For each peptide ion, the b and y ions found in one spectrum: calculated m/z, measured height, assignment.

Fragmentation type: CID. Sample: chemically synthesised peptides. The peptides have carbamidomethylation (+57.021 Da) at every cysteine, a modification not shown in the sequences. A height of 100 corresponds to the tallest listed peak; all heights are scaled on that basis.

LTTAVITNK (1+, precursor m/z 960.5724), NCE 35
316.187=2 = b3 | 362.203=62 = y3 | 387.224=16 = b4 | 475.287=100 = y4 |
486.292=69 = b5 | 574.356=34 = y5 | 599.376=36 = b6 | 645.393=24 = y6 |
700.424=18 = b7 | 746.441=41 = y7 | 814.467=17 = b8 | 847.488=6 = y8

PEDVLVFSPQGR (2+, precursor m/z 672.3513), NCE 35
227.103=4 = b2 | 342.130=28 = b3 | 441.198=21 = b4 | 457.252=31 = y4 |
544.284=53 = y5 | 554.282=33 = b5 | 653.350=46 = b6 | 691.352=100 = y6 |
790.421=62 = y7 | 800.419=21 = b7 | 887.451=13 = b8 | 903.505=39 = y8 |
1002.573=6 = y9 | 1112.562=2 = b10 | 1117.600=10 = y10

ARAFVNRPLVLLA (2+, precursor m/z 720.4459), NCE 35
299.183=9 = b3 | 408.235=7 = b7(2+) | 446.251=3 = b4 | 448.290=19 = y8(2+) |
456.762=4 = b8(2+) | 497.824=6 = y9(2+) | 513.304=9 = b9(2+) | 528.376=4 = y5 |
545.319=13 = b5 | 562.838=16 = b10(2+) | 571.358=1 = y10(2+) | 606.877=3 = y11(2+) |
619.380=57 = b11(2+) | 625.428=14 = y6 | 659.362=10 = b6 | 675.922=65 = b12(2+) |
684.927=100 = y12(2+) | 781.529=7 = y7 | 815.464=13 = b7 | 895.572=10 = y8 |
994.641=12 = y9 | 1141.709=32 = y10 | 1237.753=1 = b11

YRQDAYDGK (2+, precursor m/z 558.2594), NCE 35
204.134=36 = y2 | 319.161=6 = y3 | 320.172=7 = b2 | 448.230=3 = b3 |
476.728=5 = y8(2+) | 482.225=6 = y4 | 485.207=2 = b8(2+) | 553.262=10 = y5 |
563.257=8 = b4 | 634.294=8 = b5 | 668.289=2 = y6 | 796.347=4 = y7 |
797.358=20 = b6 | 912.385=100 = b7 | 969.406=8 = b8

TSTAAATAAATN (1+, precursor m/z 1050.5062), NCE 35
503.246=3 = b6 | 548.267=3 = y6 | 604.294=8 = b7 | 675.331=32 = b8 |
690.342=3 = y8 | 746.368=68 = b9 | 817.405=89 = b10 | 862.427=3 = y10 |
918.453=100 = b11

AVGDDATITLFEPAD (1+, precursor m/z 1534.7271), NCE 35
691.330=3 = y6 | 743.357=8 = b8 | 792.377=20 = y7 | 844.405=8 = b9 |
905.461=3 = y8 | 957.489=18 = b10 | 1006.509=3 = y9 | 1077.546=3 = y10 |
1104.557=27 = b11 | 1233.600=100 = b12 | 1330.652=3 = b13 | 1364.622=7 = y13 |
1401.690=19 = b14

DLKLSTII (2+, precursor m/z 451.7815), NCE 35
132.102=9 = y1 | 229.118=9 = b2 | 245.186=4 = y2 | 346.234=4 = y3 |
357.213=3 = b3 | 386.234=16 = b7(2+) | 433.266=9 = y4 | 470.297=3 = b4 |
546.350=7 = y5 | 557.329=6 = b5 | 658.377=14 = b6 | 674.445=26 = y6 |
771.461=100 = b7

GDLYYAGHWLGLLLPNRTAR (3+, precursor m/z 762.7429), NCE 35
286.140=5 = b3 | 357.704=2 = y6(2+) | 414.246=1 = y7(2+) | 449.203=3 = b4 |
527.330=1 = y9(2+) | 555.841=7 = y10(2+) | 612.266=10 = b5 | 683.304=4 = b6 |
705.422=28 = y12(2+) | 714.401=2 = y6 | 730.372=1 = b13(2+) | 740.325=1 = b7 |
773.952=15 = y13(2+) | 802.463=71 = y14(2+) | 837.981=88 = y15(2+) | 877.384=3 = b8 |
919.513=100 = y16(2+) | 1001.044=35 = y17(2+) | 1056.555=3 = b19(2+) | 1057.587=4 = y18(2+) |
1063.463=1 = b9 | 1176.547=1 = b10

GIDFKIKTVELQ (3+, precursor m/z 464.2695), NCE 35
147.076=16 = y1 | 171.113=5 = b2 | 260.160=9 = y2 | 286.140=10 = b3 |
337.697=1 = b6(2+) | 389.203=4 = y3 | 401.745=4 = b7(2+) | 415.753=23 = y7(2+) |
433.208=5 = b4 | 452.269=33 = b8(2+) | 488.271=1 = y4 | 501.803=11 = b9(2+) |
553.334=24 = y9(2+) | 561.303=6 = b5 | 566.324=55 = b10(2+) | 589.319=2 = y5 |
610.848=43 = y10(2+) | 622.866=100 = b11(2+) | 674.387=7 = b6 | 717.414=1 = y6 |
802.482=1 = b7 | 1131.641=4 = b10

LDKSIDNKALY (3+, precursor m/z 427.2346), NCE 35
182.081=36 = y1 | 229.118=10 = b2 | 279.168=1 = b5(2+) | 295.165=5 = y2 |
304.674=3 = y5(2+) | 336.682=18 = b6(2+) | 357.213=1 = b3 | 362.187=3 = y6(2+) |
366.202=2 = y3 | 393.703=1 = b7(2+) | 418.729=5 = y7(2+) | 444.245=3 = b4 |
457.751=2 = b8(2+) | 493.269=17 = b9(2+) | 494.297=9 = y4 | 526.293=54 = y9(2+) |
549.811=100 = b10(2+) | 557.329=7 = b5 | 583.806=100 = y10(2+) | 608.340=15 = y5 |
672.356=5 = b6 | 723.367=8 = y6 | 985.531=1 = b9

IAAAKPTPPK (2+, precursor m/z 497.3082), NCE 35
147.113=2 = y1 | 185.128=18 = b2 | 244.166=13 = y2 | 256.166=17 = b3 |
327.203=13 = b4 | 334.211=3 = y6(2+) | 341.218=39 = y3 | 369.729=2 = y7(2+) |
375.729=7 = b8(2+) | 405.248=100 = y8(2+) | 424.255=9 = b9(2+) | 440.766=95 = y9(2+) |
442.266=7 = y4 | 455.298=8 = b5 | 539.319=33 = y5 | 552.350=3 = b6 |
653.398=25 = b7 | 667.414=16 = y6 | 738.451=20 = y7 | 750.451=8 = b8 |
809.488=44 = y8 | 847.504=5 = b9 | 880.525=7 = y9

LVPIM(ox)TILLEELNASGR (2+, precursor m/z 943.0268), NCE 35
319.172=4 = y3 | 390.210=4 = y4 | 504.252=12 = y5 | 617.337=7 = y6 |
731.882=1 = y13(2+) | 746.379=11 = y7 | 784.464=3 = b7 | 836.951=100 = y15(2+) |
875.422=22 = y8 | 886.485=2 = y16(2+) | 897.548=4 = b8 | 988.506=17 = y9 |
1010.632=4 = b9 | 1101.590=27 = y10 | 1139.674=3 = b10 | 1214.674=4 = y11 |
1268.717=2 = b11 | 1315.722=5 = y12 | 1381.801=3 = b12 | 1462.757=3 = y13 |
1566.881=2 = b14 | 1653.913=1 = b15 | 1672.894=3 = y15